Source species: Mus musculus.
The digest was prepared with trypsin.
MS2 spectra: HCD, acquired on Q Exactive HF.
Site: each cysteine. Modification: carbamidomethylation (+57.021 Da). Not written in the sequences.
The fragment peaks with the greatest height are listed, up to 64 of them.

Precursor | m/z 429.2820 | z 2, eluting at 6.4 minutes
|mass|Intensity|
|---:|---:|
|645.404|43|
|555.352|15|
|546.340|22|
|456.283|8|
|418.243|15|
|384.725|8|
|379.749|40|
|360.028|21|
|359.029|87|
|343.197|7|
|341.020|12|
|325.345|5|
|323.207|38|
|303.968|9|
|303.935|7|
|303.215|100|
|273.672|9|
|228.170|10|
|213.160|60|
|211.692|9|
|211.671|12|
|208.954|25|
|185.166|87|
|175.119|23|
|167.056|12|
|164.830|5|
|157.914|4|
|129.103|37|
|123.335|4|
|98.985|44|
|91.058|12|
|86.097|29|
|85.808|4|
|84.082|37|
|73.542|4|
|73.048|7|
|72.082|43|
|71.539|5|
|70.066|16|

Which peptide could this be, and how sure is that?
VLVKDKR
Chance of being right: 99%

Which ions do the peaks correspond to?
* 72.082 = Imm-V
* 84.082 = Imm-K-17
* 86.097 = Imm-L/I
* 175.119 = y1
* 185.166 = a2
* 213.160 = b2
* 228.170 = int(VK)
* 273.672 = y4^2
* 303.215 = y2
* 323.207 = y5^2
* 343.197 = int(VKD)
* 379.749 = y6^2
* 418.243 = y3
* 456.283 = int(LVKD)
* 546.340 = y4
* 555.352 = b5
* 645.404 = y5

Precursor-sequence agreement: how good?
From the calculated m/z, 429.2820, an error of 0.0 ppm follows.

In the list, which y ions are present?
y1, y2, y3, y4, y5 and y6.